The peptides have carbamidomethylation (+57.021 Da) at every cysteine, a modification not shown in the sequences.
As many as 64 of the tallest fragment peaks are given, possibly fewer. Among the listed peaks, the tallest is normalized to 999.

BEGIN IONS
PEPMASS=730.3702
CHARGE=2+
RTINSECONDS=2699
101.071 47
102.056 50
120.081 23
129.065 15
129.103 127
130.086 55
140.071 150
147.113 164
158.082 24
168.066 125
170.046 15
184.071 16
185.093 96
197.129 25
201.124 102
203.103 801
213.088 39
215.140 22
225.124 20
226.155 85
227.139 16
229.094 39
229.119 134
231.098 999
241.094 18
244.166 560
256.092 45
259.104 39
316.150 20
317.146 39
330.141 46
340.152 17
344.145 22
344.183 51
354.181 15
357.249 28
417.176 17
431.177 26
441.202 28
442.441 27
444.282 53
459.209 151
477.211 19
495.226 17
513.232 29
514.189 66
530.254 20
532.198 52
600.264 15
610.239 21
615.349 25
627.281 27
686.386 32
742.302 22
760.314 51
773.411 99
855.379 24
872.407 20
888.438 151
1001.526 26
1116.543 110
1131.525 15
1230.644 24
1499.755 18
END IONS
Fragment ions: 147.113 -> y1 +K, 244.166 -> y2 +P, 357.249 -> y3 +I, 444.282 -> y4 +S, 615.349 -> y6 +GN, 686.386 -> y7 +A, 773.411 -> y8 +S, 888.438 -> y9 +D, 1001.526 -> y10 +I, 1116.543 -> y11 +D, 231.098 -> b2 +TE, 344.183 -> b3 +I, 459.209 -> b4 +D, 129.103 -> y1-H2O, 130.086 -> y1-NH3, 226.155 -> y2-H2O, 227.139 -> y2-NH3, 213.088 -> b2-H2O, 441.202 -> b4-H2O, 203.103 -> a2, 101.071 -> AG-CO internal, 129.065 -> AG internal, 201.124 -> SI internal, 229.119 -> ID internal, 241.094 -> GNS-H2O internal, 259.104 -> GNS internal, 316.150 -> IDS internal, 330.141 -> SAGN internal, 344.145 -> DID internal, 431.177 -> DIDS internal, 102.056 -> immonium E
Sequence: TEIDIDSAGNSIPK
Match confidence: almost certain
Elemental formula: C61H102N16O25 | Theoretical neutral mass: 1458.7202 Da | Error: +3.9 ppm | Bonds covered: 11 of 13 | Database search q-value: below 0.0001 | Order not fixed by the main ion series: T1-E2, G9-N10

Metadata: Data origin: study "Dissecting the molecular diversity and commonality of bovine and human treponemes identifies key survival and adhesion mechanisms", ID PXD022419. Experimental condition: material: cell pellet. Enzyme: trypsin. Mass spectrometer: Q Exactive.